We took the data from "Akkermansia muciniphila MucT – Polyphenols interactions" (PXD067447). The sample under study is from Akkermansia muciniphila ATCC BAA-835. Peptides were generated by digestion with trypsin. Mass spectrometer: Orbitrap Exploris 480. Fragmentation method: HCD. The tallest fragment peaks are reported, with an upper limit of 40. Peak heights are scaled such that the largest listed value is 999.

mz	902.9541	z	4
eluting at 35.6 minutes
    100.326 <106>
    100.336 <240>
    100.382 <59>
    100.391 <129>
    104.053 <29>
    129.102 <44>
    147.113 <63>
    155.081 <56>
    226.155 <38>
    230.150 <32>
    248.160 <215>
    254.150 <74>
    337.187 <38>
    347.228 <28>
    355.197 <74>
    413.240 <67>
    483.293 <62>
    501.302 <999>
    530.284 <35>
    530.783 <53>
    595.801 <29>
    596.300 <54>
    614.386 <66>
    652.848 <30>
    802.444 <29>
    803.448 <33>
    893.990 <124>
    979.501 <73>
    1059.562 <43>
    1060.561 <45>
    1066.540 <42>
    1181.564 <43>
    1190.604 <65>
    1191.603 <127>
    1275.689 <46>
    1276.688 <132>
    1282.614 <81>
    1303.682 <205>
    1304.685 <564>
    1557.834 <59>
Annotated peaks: imm(M) = 104.053; y1-H2O = 129.102; y1 = 147.113; y15-NH3++ = 802.444
Top candidate: VQTPSGGSTVTPNGEIYDGQALTPGEVGISYVMRK
Est. probability: 0.60
Alternative assignments: something else (0.40)
Precursor neutral mass: 3607.787 Da
Probable co-eluting peptide: ISFRELANAGMIPGVTK, charge 2, m/z 902.49; its peaks: y2 = 248.160; y3 = 347.228; y5 = 501.302; y6 = 614.386; b10 = 1059.562; b11 = 1190.604; b12 = 1303.682